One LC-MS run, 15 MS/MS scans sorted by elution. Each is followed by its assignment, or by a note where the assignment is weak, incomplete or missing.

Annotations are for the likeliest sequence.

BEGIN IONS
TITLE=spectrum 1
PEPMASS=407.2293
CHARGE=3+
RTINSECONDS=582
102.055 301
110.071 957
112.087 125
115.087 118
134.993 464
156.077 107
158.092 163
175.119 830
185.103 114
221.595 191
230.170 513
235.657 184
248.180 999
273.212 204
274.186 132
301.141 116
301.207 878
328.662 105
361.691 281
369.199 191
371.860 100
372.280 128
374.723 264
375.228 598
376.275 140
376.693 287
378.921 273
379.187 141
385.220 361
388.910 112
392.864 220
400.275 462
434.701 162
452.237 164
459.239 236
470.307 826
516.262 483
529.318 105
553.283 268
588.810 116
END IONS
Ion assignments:
110.07  immonium H
112.09  immonium R-17
158.09  y1-17
175.12  y1
230.17  cleaved tag
235.66  y4^2
274.19  y2
459.24  b2
470.31  y4
516.26  b3
Assignment: [TMT6plex]-NN[Deamidated]GPHPVVR, probability 0.85; else [TMT6plex]-N[Deamidated]NGPHPVVR, probability 0.15
The doubt is over which residue is modified.
Elemental formula: C50[13C]4H87N16[15N]O15
Theoretical neutral mass: 1218.6672 Da
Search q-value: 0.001
Organism: Oceanidesulfovibrio marinus

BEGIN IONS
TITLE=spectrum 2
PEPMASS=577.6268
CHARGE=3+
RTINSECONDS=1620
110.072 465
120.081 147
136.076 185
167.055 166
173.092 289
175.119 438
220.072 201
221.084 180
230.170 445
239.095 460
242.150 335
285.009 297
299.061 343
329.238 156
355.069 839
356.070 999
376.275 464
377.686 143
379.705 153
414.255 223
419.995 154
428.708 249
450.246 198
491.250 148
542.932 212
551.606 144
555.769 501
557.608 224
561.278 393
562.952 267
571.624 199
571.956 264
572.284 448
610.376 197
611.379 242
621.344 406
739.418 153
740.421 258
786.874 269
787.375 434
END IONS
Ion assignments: no assignments
Assignment: unidentified

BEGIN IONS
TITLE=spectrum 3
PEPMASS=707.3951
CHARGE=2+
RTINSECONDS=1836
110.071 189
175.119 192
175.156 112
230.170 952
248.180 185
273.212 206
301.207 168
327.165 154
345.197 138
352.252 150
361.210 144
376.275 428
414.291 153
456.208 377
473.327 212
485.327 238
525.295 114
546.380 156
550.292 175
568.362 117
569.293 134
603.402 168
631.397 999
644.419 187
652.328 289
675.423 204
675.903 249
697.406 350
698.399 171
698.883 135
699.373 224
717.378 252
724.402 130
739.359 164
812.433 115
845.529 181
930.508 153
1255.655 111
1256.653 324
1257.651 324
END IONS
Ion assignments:
230.17  cleaved tag
361.21  b1
376.28  y1
546.38  y3
697.41  y4
698.88  precursor-17^2
699.37  b4-18
717.38  b4
812.43  y5
Assignment: [TMT6plex]-MIQDEGLK[TMT6plex] plus a sodium ion in place of a proton (+21.982 Da), site not determined, probability 0.90
Organism: Oceanidesulfovibrio marinus

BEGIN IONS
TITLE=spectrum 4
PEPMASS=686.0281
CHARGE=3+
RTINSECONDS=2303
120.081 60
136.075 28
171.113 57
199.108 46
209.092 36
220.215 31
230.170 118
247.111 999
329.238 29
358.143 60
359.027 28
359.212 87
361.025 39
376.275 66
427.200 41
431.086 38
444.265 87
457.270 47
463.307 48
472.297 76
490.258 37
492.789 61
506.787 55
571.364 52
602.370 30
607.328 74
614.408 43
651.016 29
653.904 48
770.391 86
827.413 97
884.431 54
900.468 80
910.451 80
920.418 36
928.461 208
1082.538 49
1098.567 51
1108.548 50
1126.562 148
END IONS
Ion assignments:
120.08  immonium F
230.17  cleaved tag
376.28  y1
463.31  y2
920.42  b5
Assignment: [TMT6plex]-W[Dioxidation]IDDEFQPSTLSK[TMT6plex], probability 0.35; else anything else, probability 0.65

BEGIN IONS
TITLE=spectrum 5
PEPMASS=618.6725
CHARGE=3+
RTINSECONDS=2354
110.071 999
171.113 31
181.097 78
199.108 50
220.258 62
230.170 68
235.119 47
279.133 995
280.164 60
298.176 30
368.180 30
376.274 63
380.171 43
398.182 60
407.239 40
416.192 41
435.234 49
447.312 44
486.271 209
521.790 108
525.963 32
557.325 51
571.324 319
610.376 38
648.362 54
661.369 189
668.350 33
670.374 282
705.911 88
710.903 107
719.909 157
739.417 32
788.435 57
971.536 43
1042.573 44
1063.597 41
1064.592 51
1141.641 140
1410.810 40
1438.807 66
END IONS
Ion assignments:
110.07  immonium H
171.11  int AV
181.10  int PT-18
199.11  int PT
230.17  cleaved tag
235.12  int HP
279.13  y2
280.16  int VPT-18
298.18  int VPT
398.18  y3-18
416.19  y3
435.23  int PTVH
486.27  b6^2
521.79  b7^2
571.32  b8^2
661.37  b10-18^2
668.35  y12-18^2
670.37  b10^2
710.90  b11-18^2
719.91  b11^2
788.44  b12^2
971.54  b6
1042.57  b7
1141.64  b8
1410.81  a11
1438.81  b11
Assignment: [TMT6plex]-DRELLDAVPTVHPY, probability 0.75; else anything else, probability 0.25

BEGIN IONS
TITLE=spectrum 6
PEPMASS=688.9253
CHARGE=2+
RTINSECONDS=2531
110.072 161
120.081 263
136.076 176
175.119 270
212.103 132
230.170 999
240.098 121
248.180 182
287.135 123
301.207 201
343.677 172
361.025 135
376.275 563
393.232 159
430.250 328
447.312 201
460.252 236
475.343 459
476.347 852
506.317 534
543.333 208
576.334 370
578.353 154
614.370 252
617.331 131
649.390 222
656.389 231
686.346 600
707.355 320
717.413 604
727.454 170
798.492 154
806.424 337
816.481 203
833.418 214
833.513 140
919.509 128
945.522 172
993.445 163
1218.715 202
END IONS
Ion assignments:
230.17  cleaved tag
301.21  b1
376.28  y1
430.25  b2
447.31  y2
543.33  b3
578.35  y3
614.37  b4
649.39  y4
727.45  b5
798.49  b6
816.48  y6-17
833.51  y6
Assignment: [TMT6plex]-AEIALAMAK[TMT6plex] isolated at M+1, probability 0.99
Elemental formula: C56[13C]8H112N12[15N]2O16S
Theoretical neutral mass: 1374.8311 Da
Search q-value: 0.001

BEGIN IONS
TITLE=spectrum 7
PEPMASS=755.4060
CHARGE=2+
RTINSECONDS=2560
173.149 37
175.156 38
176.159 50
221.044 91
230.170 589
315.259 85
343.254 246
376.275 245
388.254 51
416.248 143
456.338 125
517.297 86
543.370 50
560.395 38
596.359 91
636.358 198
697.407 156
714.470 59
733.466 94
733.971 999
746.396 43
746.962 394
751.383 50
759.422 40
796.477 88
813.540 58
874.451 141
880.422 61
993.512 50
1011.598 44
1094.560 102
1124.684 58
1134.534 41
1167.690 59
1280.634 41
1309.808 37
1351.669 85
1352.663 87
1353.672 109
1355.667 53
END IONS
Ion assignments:
230.17  cleaved tag
376.28  y1
388.25  a1
416.25  b1
517.30  b2
636.36  y3
746.40  precursor-18^2
751.38  y4
759.42  b4
874.45  b5
880.42  y5
993.51  y6
1094.56  y7
1134.53  b7
Assignment: [TMT6plex]-WTLEDMEK[TMT6plex], probability 0.99
Elemental formula: C62[13C]8H110N12[15N]2O20S
Theoretical neutral mass: 1508.7951 Da
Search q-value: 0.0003
Organism: Oceanidesulfovibrio marinus
Cleavage: one end was not made by the enzyme

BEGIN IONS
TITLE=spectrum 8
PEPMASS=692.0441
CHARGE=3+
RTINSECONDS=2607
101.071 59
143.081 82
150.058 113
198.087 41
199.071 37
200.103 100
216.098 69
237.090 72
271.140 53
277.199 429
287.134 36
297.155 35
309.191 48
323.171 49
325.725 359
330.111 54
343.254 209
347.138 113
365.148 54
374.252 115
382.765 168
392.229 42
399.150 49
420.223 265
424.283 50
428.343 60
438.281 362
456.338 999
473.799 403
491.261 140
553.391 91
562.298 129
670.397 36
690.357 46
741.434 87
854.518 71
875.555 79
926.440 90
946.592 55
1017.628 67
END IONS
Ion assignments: no assignments
Assignment: unknown

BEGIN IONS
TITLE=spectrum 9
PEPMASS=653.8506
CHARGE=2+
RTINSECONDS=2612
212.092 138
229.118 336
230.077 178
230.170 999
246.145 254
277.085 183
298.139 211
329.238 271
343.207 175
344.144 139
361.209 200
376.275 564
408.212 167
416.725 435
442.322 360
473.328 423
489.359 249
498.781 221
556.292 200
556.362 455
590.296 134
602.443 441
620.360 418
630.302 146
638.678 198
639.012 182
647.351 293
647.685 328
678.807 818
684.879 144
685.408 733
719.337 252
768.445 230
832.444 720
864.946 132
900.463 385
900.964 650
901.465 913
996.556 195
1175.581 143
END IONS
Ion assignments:
229.12  y2-17
230.17  cleaved tag
246.15  y2
329.24  b1
344.14  y3-17
442.32  b2
556.36  b3
685.41  b4
768.45  b5-64
832.44  b5
996.56  b7-64
Assignment: [TMT6plex]-VLNEM[Oxidation]LDNI isolated at M+1, probability 0.99
Elemental formula: C53[13C]4H97N12[15N]O19S
Theoretical neutral mass: 1304.6849 Da
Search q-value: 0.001

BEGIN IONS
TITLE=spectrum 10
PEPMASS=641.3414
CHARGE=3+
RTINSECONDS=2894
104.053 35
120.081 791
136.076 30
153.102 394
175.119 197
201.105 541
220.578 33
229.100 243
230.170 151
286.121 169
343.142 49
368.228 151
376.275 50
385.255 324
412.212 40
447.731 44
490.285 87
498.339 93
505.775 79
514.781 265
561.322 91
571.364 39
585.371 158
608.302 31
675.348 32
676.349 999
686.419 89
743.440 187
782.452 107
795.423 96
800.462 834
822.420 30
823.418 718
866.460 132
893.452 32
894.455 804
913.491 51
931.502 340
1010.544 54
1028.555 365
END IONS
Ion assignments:
104.05  immonium M
120.08  immonium F
136.08  immonium Y
175.12  y1
201.11  int PM-28
229.10  int PM
230.17  cleaved tag
286.12  int PMG
343.14  int PMGG
368.23  y3-17
385.26  y3
490.29  b2
498.34  y4
505.78  y10-18^2
514.78  y10^2
561.32  b3
585.37  y5
676.35  b4
686.42  y6
743.44  y7
782.45  y8-18
795.42  a5
800.46  y8
823.42  b5
866.46  a6
894.46  b6
913.49  y9-18
931.50  y9
1010.54  y10-18
1028.56  y10
Assignment: [TMT6plex]-PYADFAPMGGTSIPLR, probability 0.99
Elemental formula: C85[13C]4H137N20[15N]O24S
Theoretical neutral mass: 1920.9971 Da
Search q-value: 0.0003
Organism: Oceanidesulfovibrio marinus

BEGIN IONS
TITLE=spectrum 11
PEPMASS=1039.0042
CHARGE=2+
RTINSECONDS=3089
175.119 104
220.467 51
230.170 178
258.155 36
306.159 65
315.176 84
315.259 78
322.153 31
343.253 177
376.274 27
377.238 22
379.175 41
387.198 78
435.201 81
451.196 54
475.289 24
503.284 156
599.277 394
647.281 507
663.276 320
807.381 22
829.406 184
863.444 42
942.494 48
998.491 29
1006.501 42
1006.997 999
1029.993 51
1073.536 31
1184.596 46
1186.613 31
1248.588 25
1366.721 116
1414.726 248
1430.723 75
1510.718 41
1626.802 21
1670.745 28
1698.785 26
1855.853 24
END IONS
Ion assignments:
175.12  y1
230.17  cleaved tag
258.16  y2-64
315.26  a1
322.15  y2
343.25  b1
387.20  y3-64
451.20  y3
475.29  a2
503.28  b2
599.28  y5-64
663.28  y5
829.41  b5
942.49  b6
1007.00  precursor-64^2
1029.99  precursor-18^2
1073.54  b7
1184.60  y10-64
1186.61  b8
1248.59  y10
1414.73  b10
1510.72  y13-64
1626.80  b12
1670.75  y14-64
Assignment: [TMT6plex]-IC[Carbamidomethyl]PNDLMILDPDEM[Oxidation]R, probability 0.98
Elemental formula: C84[13C]4H146N21[15N]O29S3
Theoretical neutral mass: 2075.9893 Da
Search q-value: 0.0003
Organism: Oceanidesulfovibrio marinus
Cleavage: one end was not made by the enzyme

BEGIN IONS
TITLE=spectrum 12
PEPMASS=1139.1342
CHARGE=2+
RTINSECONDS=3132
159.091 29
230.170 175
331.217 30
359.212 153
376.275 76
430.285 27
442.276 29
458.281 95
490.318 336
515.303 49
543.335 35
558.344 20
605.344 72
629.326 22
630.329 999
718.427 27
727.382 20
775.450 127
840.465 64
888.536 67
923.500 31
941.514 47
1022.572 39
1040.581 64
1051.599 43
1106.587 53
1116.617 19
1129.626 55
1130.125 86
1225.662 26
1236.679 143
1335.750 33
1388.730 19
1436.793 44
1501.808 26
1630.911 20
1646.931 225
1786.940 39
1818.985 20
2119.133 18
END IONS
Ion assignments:
230.17  cleaved tag
331.22  a1
359.21  b1
376.28  y1
430.29  a2
458.28  b2
490.32  y2
515.30  b3
605.34  y3
630.33  b4
718.43  y4
727.38  b5
775.45  y5
840.47  b6
888.54  y6
923.50  b7-18
941.51  b7
1022.57  b8-18
1040.58  b8
1051.60  y7
1129.63  precursor-18^2
1130.13  precursor-17^2
1225.66  b10
1236.68  y9
1335.75  y10
1388.73  b11
1436.79  y11
1501.81  b12
1646.93  y13
1786.94  b15
1818.99  y15
Assignment: [TMT6plex]-EVGDPLTVGQYLGLDNK[TMT6plex] isolated at M+1, probability 0.99
Elemental formula: C96[13C]8H168N22[15N]2O32
Theoretical neutral mass: 2275.2466 Da
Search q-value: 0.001
Organism: Oceanidesulfovibrio marinus

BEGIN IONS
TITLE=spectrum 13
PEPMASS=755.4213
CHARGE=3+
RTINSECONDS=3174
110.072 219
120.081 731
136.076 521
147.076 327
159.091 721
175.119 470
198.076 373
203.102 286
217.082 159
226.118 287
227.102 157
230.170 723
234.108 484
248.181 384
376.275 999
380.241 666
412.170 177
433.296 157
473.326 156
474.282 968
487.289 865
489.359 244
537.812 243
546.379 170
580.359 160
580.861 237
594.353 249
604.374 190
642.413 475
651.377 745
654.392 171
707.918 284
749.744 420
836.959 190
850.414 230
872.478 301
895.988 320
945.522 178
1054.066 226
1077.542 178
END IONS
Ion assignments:
120.08  immonium F
159.09  immonium W
175.12  y1
217.08  int DT
230.17  cleaved tag
380.24  b3^2
474.28  y3
487.29  b5^2
537.81  b6^2
594.35  b7^2
651.38  b8^2
707.92  b9^2
749.74  precursor-17^3
850.41  y6
895.99  b12^2
1077.54  y8
Assignment: [TMT6plex]-K[TMT6plex]GDVDTLNIFNN[Deamidated]WIR, probability 0.95
Elemental formula: C97[13C]8H164N24[15N]2O29
Theoretical neutral mass: 2263.2367 Da
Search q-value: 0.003
Organism: Oceanidesulfovibrio marinus

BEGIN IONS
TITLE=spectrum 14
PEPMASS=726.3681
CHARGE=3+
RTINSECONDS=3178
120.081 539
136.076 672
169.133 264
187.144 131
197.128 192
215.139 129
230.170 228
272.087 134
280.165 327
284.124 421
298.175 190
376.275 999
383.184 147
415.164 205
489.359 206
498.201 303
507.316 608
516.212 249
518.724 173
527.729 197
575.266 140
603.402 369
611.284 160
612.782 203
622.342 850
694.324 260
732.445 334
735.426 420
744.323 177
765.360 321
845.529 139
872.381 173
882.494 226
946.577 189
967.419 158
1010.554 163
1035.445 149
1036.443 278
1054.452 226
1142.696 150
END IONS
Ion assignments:
120.08  immonium F
136.08  immonium Y
230.17  cleaved tag
376.28  y1
507.32  y2
622.34  y3
694.32  b4
735.43  y4
765.36  b5
882.49  y5
967.42  b7
1010.55  y7
1036.44  b8-18
1054.45  b8
Assignment: [TMT6plex]-EN[Deamidated]GYASDSLGAFLDMK[TMT6plex], probability 0.95
Elemental formula: C90[13C]8H151N19[15N]2O32S
Theoretical neutral mass: 2176.0764 Da
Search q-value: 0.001

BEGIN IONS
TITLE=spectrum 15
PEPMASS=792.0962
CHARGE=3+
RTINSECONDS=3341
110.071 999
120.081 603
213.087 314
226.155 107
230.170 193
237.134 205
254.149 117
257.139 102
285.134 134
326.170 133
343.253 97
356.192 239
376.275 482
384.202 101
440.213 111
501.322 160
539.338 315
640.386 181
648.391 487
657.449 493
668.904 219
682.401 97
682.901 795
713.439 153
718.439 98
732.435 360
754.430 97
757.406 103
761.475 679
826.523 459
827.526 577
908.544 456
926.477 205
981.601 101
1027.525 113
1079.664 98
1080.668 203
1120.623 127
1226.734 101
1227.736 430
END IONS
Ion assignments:
120.08  immonium F
230.17  cleaved tag
326.17  int PDL
376.28  y1
440.21  int PDLN
501.32  b3
539.34  y2
640.39  y3
648.39  b4
754.43  y4
761.48  b5
908.54  b6
926.48  y6
1027.53  y7
1120.62  b8
Assignment: [TMT6plex]-ATVFIFPDLNTGN[Deamidated]NTYK[TMT6plex], probability 0.90; else [TMT6plex]-ATVFIFPDLNTGNN[Deamidated]TYK[TMT6plex], probability 0.10
The doubt is over which residue is modified.
Elemental formula: C104[13C]8H170N22[15N]2O32
Theoretical neutral mass: 2373.2622 Da
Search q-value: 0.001

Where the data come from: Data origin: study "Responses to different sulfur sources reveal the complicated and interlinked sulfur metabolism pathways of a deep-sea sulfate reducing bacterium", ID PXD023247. Sample: Oceanidesulfovibrio marinus. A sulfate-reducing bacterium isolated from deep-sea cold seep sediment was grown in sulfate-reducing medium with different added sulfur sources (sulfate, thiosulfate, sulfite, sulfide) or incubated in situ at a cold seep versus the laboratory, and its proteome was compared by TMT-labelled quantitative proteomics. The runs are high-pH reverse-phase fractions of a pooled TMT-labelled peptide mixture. The sample: run type: fraction series; strain: CS1; material: cells. Cleaved with trypsin. Measured on Q Exactive Plus (HCD).